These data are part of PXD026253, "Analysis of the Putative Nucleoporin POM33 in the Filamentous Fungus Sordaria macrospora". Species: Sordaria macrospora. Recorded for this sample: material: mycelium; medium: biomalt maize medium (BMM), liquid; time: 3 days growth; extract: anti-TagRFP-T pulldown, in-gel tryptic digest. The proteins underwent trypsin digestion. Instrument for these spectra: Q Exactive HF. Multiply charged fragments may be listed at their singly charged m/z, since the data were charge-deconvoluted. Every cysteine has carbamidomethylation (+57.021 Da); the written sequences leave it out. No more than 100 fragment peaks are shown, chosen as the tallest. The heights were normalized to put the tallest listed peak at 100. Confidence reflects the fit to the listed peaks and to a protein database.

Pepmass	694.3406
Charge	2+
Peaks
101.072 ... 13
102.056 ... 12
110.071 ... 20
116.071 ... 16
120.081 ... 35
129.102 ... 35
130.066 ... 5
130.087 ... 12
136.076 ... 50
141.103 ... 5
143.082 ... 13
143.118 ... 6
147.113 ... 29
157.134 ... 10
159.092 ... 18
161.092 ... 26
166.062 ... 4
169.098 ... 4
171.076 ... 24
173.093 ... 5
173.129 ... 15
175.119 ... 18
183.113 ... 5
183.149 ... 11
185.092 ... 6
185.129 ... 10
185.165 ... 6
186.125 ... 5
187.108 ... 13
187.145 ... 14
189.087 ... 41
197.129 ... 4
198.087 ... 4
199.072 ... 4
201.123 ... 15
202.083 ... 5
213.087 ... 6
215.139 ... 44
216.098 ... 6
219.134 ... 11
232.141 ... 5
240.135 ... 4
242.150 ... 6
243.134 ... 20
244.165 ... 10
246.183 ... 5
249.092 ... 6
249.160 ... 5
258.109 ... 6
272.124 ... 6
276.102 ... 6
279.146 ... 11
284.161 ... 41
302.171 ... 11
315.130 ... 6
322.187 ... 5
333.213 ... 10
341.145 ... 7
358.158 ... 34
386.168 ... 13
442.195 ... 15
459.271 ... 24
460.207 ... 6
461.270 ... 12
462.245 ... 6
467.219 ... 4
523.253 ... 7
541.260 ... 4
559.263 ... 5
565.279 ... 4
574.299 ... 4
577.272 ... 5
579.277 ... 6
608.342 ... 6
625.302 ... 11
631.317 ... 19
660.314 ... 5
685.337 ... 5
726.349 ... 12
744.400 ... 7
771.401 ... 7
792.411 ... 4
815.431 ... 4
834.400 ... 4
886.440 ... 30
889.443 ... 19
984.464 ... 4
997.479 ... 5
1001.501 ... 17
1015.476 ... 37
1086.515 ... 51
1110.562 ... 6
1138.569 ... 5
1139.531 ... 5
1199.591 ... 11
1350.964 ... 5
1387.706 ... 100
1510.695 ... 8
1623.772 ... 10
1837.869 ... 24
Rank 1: STLAEDYFQSVK - high
Mods: none
Chemical formula: C62H94N14O22
Error: -0.0 ppm
Bonds covered: 10 of 11
Protein: Large ribosomal subunit protein mL46 (SMACR_01994, A0A8S8ZJT4)
Position in protein: 355-366
Organism: Sordaria macrospora
Precursor neutral mass: 1386.667 Da
Order not fixed by the main ion series: S1-T2
Peaks accounted for: 101.072 -> Imm-Q; 102.056 -> Imm-E; 120.081 -> Imm-F; 129.102 -> y1-H2O+; 130.087 -> y1-NH3+; 136.076 -> Imm-Y; 147.113 -> y1+; 161.092 -> a2+; 171.076 -> b2-H2O+; 189.087 -> b2+; 246.183 -> y2+; 284.161 -> b3-H2O+; 302.171 -> b3+; 333.213 -> y3+; 461.270 -> y4+; 608.342 -> y5+; 685.337 -> parent-H2O++; 771.401 -> y6+; 886.440 -> y7+; 997.479 -> y8-H2O+; 1015.476 -> y8+; 1086.515 -> y9+; 1199.591 -> y10+